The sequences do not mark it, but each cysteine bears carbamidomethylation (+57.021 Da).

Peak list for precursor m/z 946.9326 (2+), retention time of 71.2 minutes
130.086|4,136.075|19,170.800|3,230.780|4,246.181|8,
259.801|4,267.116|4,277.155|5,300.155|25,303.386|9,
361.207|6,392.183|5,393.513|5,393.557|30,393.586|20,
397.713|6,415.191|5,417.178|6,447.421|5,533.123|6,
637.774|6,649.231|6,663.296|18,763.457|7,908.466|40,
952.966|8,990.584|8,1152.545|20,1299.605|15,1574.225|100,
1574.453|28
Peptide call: ADIYMFDEPSSYLDVK
ID confidence: 0.90
Modified residues: none
Precursor mass error: -2.3 ppm
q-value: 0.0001
Precursor neutral mass: 1891.851 Da
Stretches of unproven order: A1-I3, Y4-M5, D7-E8, P9-L13, V15-K16
Fragment annotation:
130.086|4 y1-NH3,136.075|19 Imm-Y,170.800|3 n/a,230.780|4 n/a,246.181|8 y2,
259.801|4 n/a,267.116|4 n/a,277.155|5 n/a,300.155|25 b3,303.386|9 n/a,
361.207|6 y3,392.183|5 internal DIY,393.513|5 n/a,393.557|30 n/a,393.586|20 n/a,
397.713|6 n/a,415.191|5 n/a,417.178|6 n/a,447.421|5 n/a,533.123|6 n/a,
637.774|6 n/a,649.231|6 n/a,663.296|18 internal PSSYLD,763.457|7 n/a,908.466|40 y8,
952.966|8 n/a,990.584|8 n/a,1152.545|20 y10,1299.605|15 y11,1574.225|100 n/a,
1574.453|28 n/a

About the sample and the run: Species of origin: Schistosoma mansoni. Conditions of this sample: material: esophageal fragment of adult worm; time: adult, 45 days after mouse infection. Protease used: trypsin. Instrument: Q Exactive HF.